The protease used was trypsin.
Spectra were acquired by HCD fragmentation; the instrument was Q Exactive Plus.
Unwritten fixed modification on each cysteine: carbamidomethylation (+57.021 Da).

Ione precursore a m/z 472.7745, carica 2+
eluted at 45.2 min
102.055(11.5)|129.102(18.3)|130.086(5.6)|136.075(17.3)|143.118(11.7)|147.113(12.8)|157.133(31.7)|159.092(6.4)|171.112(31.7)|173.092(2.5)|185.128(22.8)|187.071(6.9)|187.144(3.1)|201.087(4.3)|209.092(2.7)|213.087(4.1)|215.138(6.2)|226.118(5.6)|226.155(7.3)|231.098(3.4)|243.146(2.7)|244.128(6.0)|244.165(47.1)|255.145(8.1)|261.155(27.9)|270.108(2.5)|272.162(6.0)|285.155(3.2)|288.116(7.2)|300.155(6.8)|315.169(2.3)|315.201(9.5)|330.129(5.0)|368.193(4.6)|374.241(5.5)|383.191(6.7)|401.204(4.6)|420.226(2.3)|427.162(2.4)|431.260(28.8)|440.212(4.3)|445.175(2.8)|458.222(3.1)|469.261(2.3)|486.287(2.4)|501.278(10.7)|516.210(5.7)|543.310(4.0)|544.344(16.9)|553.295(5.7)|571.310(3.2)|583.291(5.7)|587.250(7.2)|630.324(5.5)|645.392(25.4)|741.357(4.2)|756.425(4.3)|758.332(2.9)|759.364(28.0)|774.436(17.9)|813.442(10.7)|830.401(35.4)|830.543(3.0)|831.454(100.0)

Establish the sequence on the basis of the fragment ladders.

The 2+ precursor ion, m/z 472.7745, has neutral mass 943.534 Da.

For the y series, read from the C-terminus and start from water plus a proton (19.018):
y1 147.113: +128.095 = K
y2 261.155: +114.042 = N
y3 374.241: +113.086 = L/I
y4 431.260: +57.019 = G
y5 544.344: +113.084 = L/I
y6 645.392: +101.048 = T
y7 774.436: +129.044 = E
y8 831.454: +57.018 = G
End of the y ladder to MH+: 113.09 = L/I

b fragments, read from the N-terminus, starting with one proton (1.007):
b2 171.112: +170.105 = a mass that would fit A + V, or G + L/I
b3 300.155: +129.043 = E
b4 401.204: +101.049 = T
b6 571.310: +170.106 = a mass that would fit A + V, or G + L/I
The last b ion falls 355.22 short of MH+ minus water, which corresponds to an unresolved gap

The matching sequence is IGETLGINK, which has a calculated mass of 943.534 Da. Caveat: nothing in these steps tells L from I.

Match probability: 0.99
Identified fragments:
* 147.113 = y1
* 261.155 = y2
* 374.241 = y3
* 431.260 = y4
* 544.344 = y5
* 645.392 = y6
* 774.436 = y7
* 831.454 = y8
* 171.112 = b2
* 300.155 = b3
* 401.204 = b4
* 571.310 = b6
* 129.102 = y1-H2O
* 130.086 = y1-NH3
* 243.146 = y2-H2O
* 244.128 = y2-NH3
* 756.425 = y7-H2O
* 813.442 = y8-H2O
* 383.191 = b4-H2O
* 553.295 = b6-H2O
* 143.118 = a2
* 272.162 = a3
* 543.310 = a6
* 187.071 = internal-GE
* 187.144 = internal-TL-CO
* 213.087 = internal-ET-H2O
* 215.138 = internal-TL
* 231.098 = internal-ET
* 270.108 = internal-GET-H2O
* 285.155 = internal-GIN
* 288.116 = internal-GET
* 102.055 = immonium E
Another precursor seems to contribute: IAEEWAPK [z=2] - b2 185.128, y2 244.165, y3 315.201, y4 501.278, y5 630.324, y6 759.364, y7 830.401